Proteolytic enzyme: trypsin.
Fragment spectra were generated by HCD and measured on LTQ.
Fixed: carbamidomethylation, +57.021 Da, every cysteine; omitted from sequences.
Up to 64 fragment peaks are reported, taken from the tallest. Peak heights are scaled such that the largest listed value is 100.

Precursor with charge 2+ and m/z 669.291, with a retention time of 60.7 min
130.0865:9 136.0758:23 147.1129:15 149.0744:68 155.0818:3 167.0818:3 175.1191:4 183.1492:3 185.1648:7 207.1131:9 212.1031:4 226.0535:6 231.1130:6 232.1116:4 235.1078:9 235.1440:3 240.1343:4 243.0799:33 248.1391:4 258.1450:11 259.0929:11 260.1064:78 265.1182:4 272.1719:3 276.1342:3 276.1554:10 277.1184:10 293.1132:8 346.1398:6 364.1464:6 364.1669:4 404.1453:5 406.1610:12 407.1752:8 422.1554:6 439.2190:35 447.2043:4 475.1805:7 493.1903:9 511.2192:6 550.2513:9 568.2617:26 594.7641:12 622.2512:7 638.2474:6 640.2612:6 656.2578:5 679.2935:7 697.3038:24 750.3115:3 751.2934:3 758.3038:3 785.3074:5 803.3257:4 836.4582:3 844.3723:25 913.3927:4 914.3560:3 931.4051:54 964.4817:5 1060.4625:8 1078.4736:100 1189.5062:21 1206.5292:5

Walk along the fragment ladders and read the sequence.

The uncharged mass of the precursor at m/z 669.291 (2+) is 1336.567 Da.

y fragments, read from the C-terminus, starting with one water and one proton (19.018):
y1 147.1129: +128.0951 = K
y2 276.1554: +129.0425 = E
y3 439.2190: +163.0636 = Y
y4 568.2617: +129.0427 = E
y5 697.3038: +129.0421 = E
y6 844.3723: +147.0685 = F
y7 931.4051: +87.0328 = S
y8 1078.4736: +147.0685 = F
y9 1206.5292: +128.0556 = Q
Step from the last y ion to MH+: 131.05 = M

Take a proton (1.007) as the start and read the b series from the N-terminus:
b2 260.1064: +259.0991 = a gap that could be C(+57.02) + V, or M + Q
b3 407.1752: +147.0688 = F

Matched peptide: MQFSFEEYEK. Calculated mass: 1336.565 Da.

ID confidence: 99%
Peak annotations:
y1+	147.11
y2+	276.16
y3+	439.22
y4+	568.26
y5+	697.30
y6+	844.37
y7+	931.41
y8+	1078.47
y9+	1206.53
b2+	260.11
b3+	407.18
y1-NH3+	130.09
y2-H2O+	258.15
y4-H2O+	550.25
y5-H2O+	679.29
y7-H2O+	913.39
y8-H2O+	1060.46
y9-NH3+	1189.51
y9-H2O++	594.76
b2-NH3+	243.08
a2+	232.11
int. FS-CO	207.11
int. FS	235.11
int. QF-CO	248.14
int. EE	259.09
int. EY-CO	265.12
int. QF	276.13
int. FE	277.12
int. EY	293.11
int. EEY-H2O	404.15
int. FEE	406.16
int. EEY	422.16
int. SFEE	493.19
int. FSFE	511.22
imm Y	136.08